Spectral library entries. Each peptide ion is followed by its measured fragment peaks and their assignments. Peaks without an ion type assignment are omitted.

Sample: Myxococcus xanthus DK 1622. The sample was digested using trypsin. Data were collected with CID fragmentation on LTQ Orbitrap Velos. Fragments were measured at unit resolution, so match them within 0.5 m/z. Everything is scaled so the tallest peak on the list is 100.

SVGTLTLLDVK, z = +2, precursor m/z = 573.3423
187.2	16	b2
246.2	11	y2
345.2	15	b4
361.2	19	y3
440.3	12	b5-H2O
452.0	6	y8²⁺
458.2	23	b5
459.2	10	b5 isotope
474.3	15	y4
480.4	6	y9²⁺
541.3	6	b6-H2O
559.4	30	b6
564.4	67	precursor-H2O²⁺
688.4	49	y6
689.5	8	y6 isotope
767.6	10	b8-H2O
785.5	6	b8
801.6	26	y7
802.5	7	y7 isotope
882.6	7	b9-H2O
900.6	11	b9
902.5	29	y8
941.6	14	y9-H2O
959.6	100	y9
960.6	28	y9 isotope
999.6	6	b10
ID confidence: very strong, 99%

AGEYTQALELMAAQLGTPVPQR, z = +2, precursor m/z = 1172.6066
400.2	100	y3
596.6	46	y5
697.5	38	y6
736.6	25	y7-H2O
754.5	60	y7
867.7	26	y8
868.6	18	y8 isotope
1066.7	55	y10
1067.8	23	y10 isotope
1076.6	19	b10
1119.7	19	y11-H2O
1137.8	71	y11
1138.8	31	y11 isotope
1207.8	19	b11
1268.9	25	y12
1269.9	15	y12 isotope
1278.9	33	b12
1349.9	39	b13
1382.1	17	y13
1477.8	30	b14
1511.1	35	y14
1590.9	67	b15
1591.9	68	b15 isotope
1624.1	18	y15
1648.0	48	b16
1731.1	16	b17-H2O
1749.0	65	b17
1945.3	76	b19
1946.1	95	b19 isotope
ID confidence: very strong, 99%

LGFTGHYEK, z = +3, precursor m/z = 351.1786
147.2	2	y1
171.1	9	b2
307.4	5	b6²⁺
317.2	3	y5²⁺
367.6	6	y6²⁺
441.3	51	y7²⁺
460.8	10	y8-H2O²⁺
469.8	100	y8²⁺
ID confidence: very strong, 99%